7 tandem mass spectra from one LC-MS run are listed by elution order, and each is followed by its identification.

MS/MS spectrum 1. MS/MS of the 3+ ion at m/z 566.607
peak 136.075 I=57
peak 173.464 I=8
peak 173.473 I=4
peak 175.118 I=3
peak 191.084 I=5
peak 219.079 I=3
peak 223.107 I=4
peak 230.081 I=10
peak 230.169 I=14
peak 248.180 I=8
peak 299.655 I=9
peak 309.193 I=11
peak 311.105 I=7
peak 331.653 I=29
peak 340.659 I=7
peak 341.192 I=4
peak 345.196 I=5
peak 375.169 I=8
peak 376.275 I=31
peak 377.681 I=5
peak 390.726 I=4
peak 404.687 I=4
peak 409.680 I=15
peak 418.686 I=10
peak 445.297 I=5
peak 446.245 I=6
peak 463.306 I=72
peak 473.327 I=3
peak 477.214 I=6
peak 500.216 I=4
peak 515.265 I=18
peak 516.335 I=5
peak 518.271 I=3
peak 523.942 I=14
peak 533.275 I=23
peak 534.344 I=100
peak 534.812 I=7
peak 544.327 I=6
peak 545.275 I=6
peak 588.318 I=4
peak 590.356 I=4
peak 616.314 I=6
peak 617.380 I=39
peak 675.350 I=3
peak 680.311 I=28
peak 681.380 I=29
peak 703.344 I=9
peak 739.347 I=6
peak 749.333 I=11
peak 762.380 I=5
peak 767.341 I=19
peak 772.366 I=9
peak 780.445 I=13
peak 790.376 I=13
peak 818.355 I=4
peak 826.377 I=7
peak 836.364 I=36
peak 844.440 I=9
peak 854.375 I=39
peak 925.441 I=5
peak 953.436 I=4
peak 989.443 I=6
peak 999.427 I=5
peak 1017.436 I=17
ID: [TMT6plex]-DTSM[Oxidation]SSYM[Oxidation]ASK[TMT6plex]
Match probability: 99%
Modifications: a TMT 6/10/11-plex tag on the N-terminus, oxidation on M4, oxidation on M8 and a TMT 6/10/11-plex tag on K11
Intensity explained: 76%
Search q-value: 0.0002
Protein match: Heat shock protein hsp90-like protein (CTHT_0068330, G0SH15)
Location: 601-611
Order not fixed by the main ion series: none
Fragment matches: 534.344 = y_3+; 463.306 = y_2+; 136.075 = imm Y; 617.380 = y_4-CH4SO+; 854.375 = b_6+; 836.364 = b_6-H2O+; 376.275 = y_1+; 681.380 = y_4+; 680.311 = b_4+; 533.275 = b_3+; 767.341 = b_5+; 515.265 = b_3-H2O+; 1017.436 = b_7+; 230.169 = whole tag; 780.445 = y_5-CH4SO+; 790.376 = b_6-CH4SO+; 309.193 = y_4-CH4SO++; 749.333 = b_5-H2O+; 844.440 = y_5+; 703.344 = b_5-CH4SO+; 826.377 = a_6+; 311.105 = internal YM[Oxidation]; 616.314 = b_4-CH4SO+; 446.245 = b_2+; 545.275 = precursor-CH4SO+++; 989.443 = a_7+; 739.347 = a_5+; 516.335 = y_3-H2O+; 999.427 = b_7-H2O+; 445.297 = y_2-H2O+; 191.084 = internal M[Oxidation]A-CO; 345.196 = b_1+; 953.436 = b_7-CH4SO+; 341.192 = y_4++; 219.079 = internal M[Oxidation]A

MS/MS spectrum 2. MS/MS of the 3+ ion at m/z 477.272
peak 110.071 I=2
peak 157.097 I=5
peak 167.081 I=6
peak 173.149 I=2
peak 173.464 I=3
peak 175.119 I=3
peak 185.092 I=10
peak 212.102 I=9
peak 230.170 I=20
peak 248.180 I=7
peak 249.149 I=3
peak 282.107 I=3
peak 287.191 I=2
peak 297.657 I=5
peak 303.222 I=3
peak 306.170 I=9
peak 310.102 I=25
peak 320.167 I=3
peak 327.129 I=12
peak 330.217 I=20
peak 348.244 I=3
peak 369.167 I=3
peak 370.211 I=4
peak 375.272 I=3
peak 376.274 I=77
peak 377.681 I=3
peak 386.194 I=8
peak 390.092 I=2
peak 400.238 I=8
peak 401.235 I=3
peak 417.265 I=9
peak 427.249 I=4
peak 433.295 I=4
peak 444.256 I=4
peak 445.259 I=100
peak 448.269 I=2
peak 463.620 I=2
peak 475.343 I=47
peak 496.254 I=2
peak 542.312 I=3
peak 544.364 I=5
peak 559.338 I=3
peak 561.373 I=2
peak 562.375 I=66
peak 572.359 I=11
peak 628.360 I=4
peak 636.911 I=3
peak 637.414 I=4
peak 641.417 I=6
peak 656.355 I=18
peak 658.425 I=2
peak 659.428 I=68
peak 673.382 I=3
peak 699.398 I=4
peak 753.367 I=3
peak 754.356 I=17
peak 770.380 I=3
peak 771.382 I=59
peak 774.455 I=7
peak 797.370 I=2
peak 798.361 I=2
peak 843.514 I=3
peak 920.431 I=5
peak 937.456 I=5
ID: [TMT6plex]-TNPNDPSVK[TMT6plex]
Match probability: 99%
Modifications: a TMT 6/10/11-plex tag on the N-terminus and a TMT 6/10/11-plex tag on K9
Intensity explained: 78%
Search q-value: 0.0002
Protein match: Delta(14)-sterol reductase (CTHT_0022090, G0S405)
Location: 351-359
Order not fixed by the main ion series: T1-N2
Fragment matches: 445.259 = b_2+; 376.274 = y_1+; 659.428 = y_4+; 562.375 = y_3+; 771.382 = b_5+; 475.343 = y_2+; 230.170 = whole tag; 330.217 = y_4++; 656.355 = b_4+; 754.356 = b_5-NH3+; 327.129 = internal PND; 185.092 = internal PS; 417.265 = a_2+; 212.102 = internal NP; 774.455 = y_5+; 167.081 = internal PS-H2O; 641.417 = y_4-H2O+; 157.097 = internal PS-CO; 544.364 = y_3-H2O+; 937.456 = b_7-H2O+; 628.360 = a_4+; 427.249 = b_2-H2O+; 303.222 = a_1+; 753.367 = b_5-H2O+; 542.312 = b_3+

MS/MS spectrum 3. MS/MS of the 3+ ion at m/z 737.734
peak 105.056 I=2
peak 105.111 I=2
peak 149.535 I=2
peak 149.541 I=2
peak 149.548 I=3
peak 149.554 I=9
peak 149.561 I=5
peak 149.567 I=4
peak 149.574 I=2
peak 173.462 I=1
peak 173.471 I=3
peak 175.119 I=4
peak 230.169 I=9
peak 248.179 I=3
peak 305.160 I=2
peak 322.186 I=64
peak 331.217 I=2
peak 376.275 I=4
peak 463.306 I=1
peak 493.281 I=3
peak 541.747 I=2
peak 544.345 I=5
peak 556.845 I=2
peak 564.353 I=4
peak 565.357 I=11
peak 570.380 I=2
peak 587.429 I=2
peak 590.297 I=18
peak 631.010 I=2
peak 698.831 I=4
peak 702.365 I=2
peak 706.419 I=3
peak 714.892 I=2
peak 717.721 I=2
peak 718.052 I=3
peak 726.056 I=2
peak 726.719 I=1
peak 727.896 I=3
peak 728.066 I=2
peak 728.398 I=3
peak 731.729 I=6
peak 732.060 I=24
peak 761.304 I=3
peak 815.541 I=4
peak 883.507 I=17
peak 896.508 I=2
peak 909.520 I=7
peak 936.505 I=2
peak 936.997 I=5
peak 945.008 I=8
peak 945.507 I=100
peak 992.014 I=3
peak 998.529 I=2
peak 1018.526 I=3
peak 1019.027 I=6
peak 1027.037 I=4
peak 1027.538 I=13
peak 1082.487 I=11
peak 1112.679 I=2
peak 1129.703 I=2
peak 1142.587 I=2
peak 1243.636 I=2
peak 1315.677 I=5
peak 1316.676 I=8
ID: [TMT6plex]-K[TMT6plex]VEASRPPYNSSDFR
Match probability: 90%
Modifications: a TMT 6/10/11-plex tag on the N-terminus and a TMT 6/10/11-plex tag on K1
Intensity explained: 58%
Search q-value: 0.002
Protein match: Putative FMN binding protein (CTHT_0022230, G0S418)
Location: 23-37
Order not fixed by the main ion series: V2-E3, A4-R6, P7-D13
Fragment matches: 945.507 = b_13++; 322.186 = y_2+; 732.060 = precursor-NH3+++; 565.357 = b_6++; 1082.487 = y_9+; 230.169 = whole tag; 731.729 = precursor-H2O+++; 936.997 = b_13-NH3++; 698.831 = y_12++; 175.119 = y_1+; 815.541 = b_3+; 936.505 = b_13-H2O++; 587.429 = b_1+; 541.747 = y_9++; 1112.679 = b_6-NH3+; 556.845 = b_6-NH3++; 1129.703 = b_6+; 305.160 = y_2-NH3+

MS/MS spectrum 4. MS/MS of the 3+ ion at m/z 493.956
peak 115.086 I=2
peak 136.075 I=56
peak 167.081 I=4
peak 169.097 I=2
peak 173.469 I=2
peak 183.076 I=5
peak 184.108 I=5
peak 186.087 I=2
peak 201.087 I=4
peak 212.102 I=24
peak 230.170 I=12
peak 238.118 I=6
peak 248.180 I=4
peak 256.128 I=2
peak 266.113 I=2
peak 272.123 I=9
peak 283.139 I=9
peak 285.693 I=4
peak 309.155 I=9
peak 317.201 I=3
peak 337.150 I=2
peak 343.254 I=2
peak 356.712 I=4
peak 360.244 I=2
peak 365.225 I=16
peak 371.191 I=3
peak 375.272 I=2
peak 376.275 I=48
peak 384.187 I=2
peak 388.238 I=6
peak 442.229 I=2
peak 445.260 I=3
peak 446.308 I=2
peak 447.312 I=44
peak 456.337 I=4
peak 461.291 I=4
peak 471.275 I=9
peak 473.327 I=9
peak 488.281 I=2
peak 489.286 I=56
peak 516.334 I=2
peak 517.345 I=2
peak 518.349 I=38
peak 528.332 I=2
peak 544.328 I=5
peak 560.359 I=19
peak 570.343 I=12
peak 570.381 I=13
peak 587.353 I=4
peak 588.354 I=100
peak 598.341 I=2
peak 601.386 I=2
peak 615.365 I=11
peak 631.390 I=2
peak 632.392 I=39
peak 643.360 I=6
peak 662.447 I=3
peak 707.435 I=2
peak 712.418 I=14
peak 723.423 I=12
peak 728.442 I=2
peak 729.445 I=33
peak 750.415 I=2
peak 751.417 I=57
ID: [TMT6plex]-SATVYPNAAK[TMT6plex]
Match probability: 99%
Modifications: a TMT 6/10/11-plex tag on the N-terminus and a TMT 6/10/11-plex tag on K10
Intensity explained: 83%
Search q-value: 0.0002
Protein match: Nucleoporin NUP145 (NUP145, G0SAK3)
Location: 920-929
Order not fixed by the main ion series: none
Fragment matches: 588.354 = b_4+; 751.417 = b_5+; 136.075 = imm Y; 489.286 = b_3+; 376.275 = y_1+; 447.312 = y_2+; 632.392 = y_4+; 518.349 = y_3+; 729.445 = y_5+; 212.102 = internal PN; 560.359 = a_4+; 365.225 = y_5++; 712.418 = y_5-NH3+; 230.170 = whole tag; 723.423 = a_5+; 570.343 = b_4-H2O+; 615.365 = y_4-NH3+; 471.275 = b_3-H2O+; 283.139 = internal PNA; 388.238 = b_2+; 184.108 = internal PN-CO; 461.291 = a_3+; 356.712 = y_5-NH3++; 317.201 = b_1+; 488.281 = precursor-NH3+++; 186.087 = internal NA; 360.244 = a_2+

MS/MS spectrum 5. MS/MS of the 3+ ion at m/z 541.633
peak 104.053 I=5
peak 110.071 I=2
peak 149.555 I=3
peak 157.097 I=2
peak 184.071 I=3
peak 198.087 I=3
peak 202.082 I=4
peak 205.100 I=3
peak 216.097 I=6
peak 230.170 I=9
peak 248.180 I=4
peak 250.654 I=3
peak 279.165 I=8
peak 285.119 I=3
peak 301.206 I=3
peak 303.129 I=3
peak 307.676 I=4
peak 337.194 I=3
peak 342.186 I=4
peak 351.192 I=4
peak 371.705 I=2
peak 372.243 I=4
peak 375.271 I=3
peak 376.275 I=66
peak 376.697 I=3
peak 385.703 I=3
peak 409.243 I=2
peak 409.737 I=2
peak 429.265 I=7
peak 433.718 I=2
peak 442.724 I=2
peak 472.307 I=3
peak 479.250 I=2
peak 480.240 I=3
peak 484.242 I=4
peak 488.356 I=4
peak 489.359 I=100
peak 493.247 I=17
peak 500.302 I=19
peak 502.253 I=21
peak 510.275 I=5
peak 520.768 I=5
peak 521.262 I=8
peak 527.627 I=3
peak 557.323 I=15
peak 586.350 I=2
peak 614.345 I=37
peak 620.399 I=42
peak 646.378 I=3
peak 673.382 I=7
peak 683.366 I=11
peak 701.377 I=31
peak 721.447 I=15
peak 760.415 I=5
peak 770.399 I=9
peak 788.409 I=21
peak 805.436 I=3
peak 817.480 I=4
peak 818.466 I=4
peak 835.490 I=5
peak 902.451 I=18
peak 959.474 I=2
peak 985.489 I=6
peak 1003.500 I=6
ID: [TMT6plex]-AAGAGGSSNTMLK[TMT6plex]
Match probability: 99%
Modifications: a TMT 6/10/11-plex tag on the N-terminus and a TMT 6/10/11-plex tag on K13
Intensity explained: 78%
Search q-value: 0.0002
Protein match: Uncharacterized protein (CTHT_0056870, G0SCD9)
Location: 70-82
Order not fixed by the main ion series: none
Fragment matches: 489.359 = y_2+; 376.275 = y_1+; 620.399 = y_3+; 614.345 = b_6+; 701.377 = b_7+; 788.409 = b_8+; 500.302 = b_4+; 902.451 = b_9+; 557.323 = b_5+; 721.447 = y_4+; 683.366 = b_7-H2O+; 770.399 = b_8-H2O+; 230.170 = whole tag; 673.382 = a_7+; 429.265 = b_3+; 985.489 = b_10-H2O+; 216.097 = internal NT; 1003.500 = b_10+; 835.490 = y_5+; 760.415 = a_8+; 104.053 = imm M; 818.466 = y_5-NH3+; 372.243 = b_2+; 202.082 = internal SN; 817.480 = y_5-H2O+; 301.206 = b_1+; 472.307 = a_4+; 198.087 = internal NT-H2O; 184.071 = internal SN-H2O; 285.119 = internal SNT-H2O; 303.129 = internal SNT; 409.243 = y_5-H2O++; 409.737 = y_5-NH3++; 586.350 = a_6+

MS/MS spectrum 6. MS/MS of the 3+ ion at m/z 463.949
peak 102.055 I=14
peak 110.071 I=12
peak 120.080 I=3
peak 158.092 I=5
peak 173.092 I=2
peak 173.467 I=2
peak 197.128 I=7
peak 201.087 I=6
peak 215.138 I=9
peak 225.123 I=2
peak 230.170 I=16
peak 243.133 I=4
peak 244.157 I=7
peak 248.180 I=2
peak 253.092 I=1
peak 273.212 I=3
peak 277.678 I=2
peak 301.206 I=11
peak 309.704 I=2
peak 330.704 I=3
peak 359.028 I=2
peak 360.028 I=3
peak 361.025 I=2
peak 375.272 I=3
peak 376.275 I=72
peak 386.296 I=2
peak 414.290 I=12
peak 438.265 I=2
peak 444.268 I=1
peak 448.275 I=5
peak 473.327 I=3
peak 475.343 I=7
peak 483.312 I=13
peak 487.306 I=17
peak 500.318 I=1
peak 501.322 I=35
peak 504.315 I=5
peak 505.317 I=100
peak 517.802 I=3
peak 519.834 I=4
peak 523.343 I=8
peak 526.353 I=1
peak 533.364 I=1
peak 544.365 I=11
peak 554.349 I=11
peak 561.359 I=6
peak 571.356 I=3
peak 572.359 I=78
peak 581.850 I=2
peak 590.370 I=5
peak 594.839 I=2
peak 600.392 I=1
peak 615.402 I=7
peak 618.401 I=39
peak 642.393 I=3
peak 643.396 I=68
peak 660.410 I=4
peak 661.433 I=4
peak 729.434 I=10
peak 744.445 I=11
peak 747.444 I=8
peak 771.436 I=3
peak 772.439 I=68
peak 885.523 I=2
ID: [TMT6plex]-ALSAAELEK[TMT6plex]
Match probability: 99%
Modifications: a TMT 6/10/11-plex tag on the N-terminus and a TMT 6/10/11-plex tag on K9
Intensity explained: 84%
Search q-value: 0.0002
Protein match: HMG box domain-containing protein (CTHT_0009550, G0S0C7)
Location: 174-182
Order not fixed by the main ion series: none
Fragment matches: 505.317 = y_2+; 572.359 = b_4+; 376.275 = y_1+; 643.396 = b_5+; 772.439 = b_6+; 618.401 = y_3+; 501.322 = b_3+; 487.306 = y_2-H2O+; 230.170 = whole tag; 102.055 = imm E; 483.312 = b_3-H2O+; 414.290 = b_2+; 554.349 = b_4-H2O+; 744.445 = a_6+; 301.206 = b_1+; 544.365 = a_4+; 729.434 = y_4-H2O+; 215.138 = internal EL-CO; 747.444 = y_4+; 615.402 = a_5+; 244.157 = y_2-H2O++; 201.087 = internal AE; 243.133 = internal EL; 473.327 = a_3+; 273.212 = a_1+; 386.296 = a_2+; 173.092 = internal AE-CO; 885.523 = b_7+; 309.704 = y_3++; 225.123 = internal EL-H2O; 600.392 = y_3-H2O+

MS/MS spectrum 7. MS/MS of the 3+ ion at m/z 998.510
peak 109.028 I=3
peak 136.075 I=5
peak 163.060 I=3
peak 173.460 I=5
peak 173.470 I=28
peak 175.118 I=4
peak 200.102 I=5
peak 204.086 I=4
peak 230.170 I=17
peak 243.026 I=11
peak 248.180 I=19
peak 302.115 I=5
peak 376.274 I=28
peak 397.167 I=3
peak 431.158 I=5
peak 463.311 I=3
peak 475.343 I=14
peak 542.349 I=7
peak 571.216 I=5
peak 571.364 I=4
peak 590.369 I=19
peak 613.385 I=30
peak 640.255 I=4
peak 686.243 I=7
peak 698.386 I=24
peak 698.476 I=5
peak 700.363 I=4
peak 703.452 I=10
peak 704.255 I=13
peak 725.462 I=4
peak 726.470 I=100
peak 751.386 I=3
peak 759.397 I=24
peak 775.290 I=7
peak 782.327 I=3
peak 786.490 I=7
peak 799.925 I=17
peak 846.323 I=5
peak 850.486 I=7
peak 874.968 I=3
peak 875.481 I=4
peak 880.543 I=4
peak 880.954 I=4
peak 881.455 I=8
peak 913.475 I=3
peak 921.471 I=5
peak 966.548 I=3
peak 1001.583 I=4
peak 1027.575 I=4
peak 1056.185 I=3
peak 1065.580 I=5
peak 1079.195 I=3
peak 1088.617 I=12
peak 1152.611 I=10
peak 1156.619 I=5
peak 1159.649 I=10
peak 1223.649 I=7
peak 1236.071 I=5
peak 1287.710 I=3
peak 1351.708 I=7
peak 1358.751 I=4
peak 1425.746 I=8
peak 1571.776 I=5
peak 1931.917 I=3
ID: [TMT6plex]-IAQALPGM[Oxidation]EGTDAAAQASSQM[Oxidation]IDVK[TMT6plex]
Match probability: 99%
Modifications: a TMT 6/10/11-plex tag on the N-terminus, oxidation on M8, oxidation on M21 and a TMT 6/10/11-plex tag on K25
Intensity explained: 56%
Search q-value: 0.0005
Protein match: Putative GTP-binding protein (CTHT_0039390, G0S496)
Location: 176-200
Order not fixed by the main ion series: I1-Q3, P6-G7, G10-A14, S19-Q20
Fragment matches: 726.470 = b_5+; 613.385 = b_4+; 376.274 = y_1+; 590.369 = y_3+; 230.170 = whole tag; 475.343 = y_2+; 1088.617 = y_8-CH4SO+; 1152.611 = y_8+; 703.452 = y_4+; 1159.649 = y_9-CH4SO+; 1223.649 = y_9+; 542.349 = b_3+; 786.490 = y_5-CH4SO+; 1351.708 = y_10+; 850.486 = y_5+; 200.102 = internal AQ; 431.158 = internal PGM[Oxidation]E; 1571.776 = b_14+; 1156.619 = b_9+; 698.476 = a_5+; 1065.580 = y_7+; 302.115 = internal PGM[Oxidation]; 1027.575 = b_8+; 1001.583 = y_7-CH4SO+; 1358.751 = y_11-CH4SO+; 880.543 = b_7+; 1287.710 = y_10-CH4SO+

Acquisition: The sample under study is from Thermochaetoides thermophila. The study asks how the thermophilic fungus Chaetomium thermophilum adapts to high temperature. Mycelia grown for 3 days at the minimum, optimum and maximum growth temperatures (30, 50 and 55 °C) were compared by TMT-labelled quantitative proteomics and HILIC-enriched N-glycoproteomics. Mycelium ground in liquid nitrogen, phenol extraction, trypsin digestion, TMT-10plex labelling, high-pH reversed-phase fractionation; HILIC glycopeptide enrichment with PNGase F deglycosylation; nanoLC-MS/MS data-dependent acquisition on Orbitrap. Sample conditions: strain: CGMCC 3.17990; material: mycelium; medium: CCM medium; time: 3 days growth; temperature: 30, 50 and 55 °C mixed in one TMT set; fraction: 14. Protein digestion was performed with trypsin. Fragmentation: HCD; instrument: Q Exactive Plus.